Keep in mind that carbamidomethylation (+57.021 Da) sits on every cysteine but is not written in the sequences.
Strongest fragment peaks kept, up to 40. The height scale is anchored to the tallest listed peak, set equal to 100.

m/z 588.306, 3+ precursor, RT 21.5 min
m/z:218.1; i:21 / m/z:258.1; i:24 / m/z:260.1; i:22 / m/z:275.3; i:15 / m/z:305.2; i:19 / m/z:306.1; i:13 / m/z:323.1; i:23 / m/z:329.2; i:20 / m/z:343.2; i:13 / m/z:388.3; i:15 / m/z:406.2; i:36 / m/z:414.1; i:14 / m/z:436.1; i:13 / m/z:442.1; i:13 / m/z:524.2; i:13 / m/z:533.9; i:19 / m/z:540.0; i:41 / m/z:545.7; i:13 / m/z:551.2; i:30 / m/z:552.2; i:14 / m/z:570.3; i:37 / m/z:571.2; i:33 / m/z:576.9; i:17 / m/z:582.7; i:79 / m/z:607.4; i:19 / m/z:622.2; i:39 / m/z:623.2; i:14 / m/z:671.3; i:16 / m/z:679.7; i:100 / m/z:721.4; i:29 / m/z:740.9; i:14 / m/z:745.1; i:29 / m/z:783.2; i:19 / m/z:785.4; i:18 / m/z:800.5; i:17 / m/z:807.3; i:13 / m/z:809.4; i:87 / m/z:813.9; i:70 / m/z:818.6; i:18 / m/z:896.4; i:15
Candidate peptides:
- HGQLDAVIHRDDMKK, confident, 99%
PTMs: none; Formula: C74H123N25O23S; Calculated mass: 1761.8944 Da; Explained intensity: 49%; Taxon: Bacillus subtilis; Measured neutral mass: 1761.896 Da; Stretches of unproven order: G2-Q3, I8-D12
Fragment assignments:
* 258.1 = y2-NH3
* 275.3 = y2
* 323.1 = b3
* 406.2 = y3
* 436.1 = b4
* 551.2 = b5
* 552.2 = b5 isotope
* 622.2 = b6
* 623.2 = b6 isotope
* 679.7 = b12++
* 721.4 = b7
* 745.1 = b13++
* 809.4 = b14++
* 813.9 = y14++

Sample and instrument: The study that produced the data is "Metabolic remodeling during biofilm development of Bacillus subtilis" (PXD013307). Sample from Bacillus subtilis subsp. subtilis NCIB 3610 = ATCC 6051 = DSM 10. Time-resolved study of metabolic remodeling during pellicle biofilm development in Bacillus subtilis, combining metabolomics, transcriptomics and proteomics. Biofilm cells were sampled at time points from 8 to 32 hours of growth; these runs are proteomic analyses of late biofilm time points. Experimental condition: strain: NCIB 3610; material: pellicle biofilm cells; time: 32 h. Peptides were generated by digestion with trypsin. Fragmented using HCD. Fragment masses are of low resolution, good to about 0.5 m/z.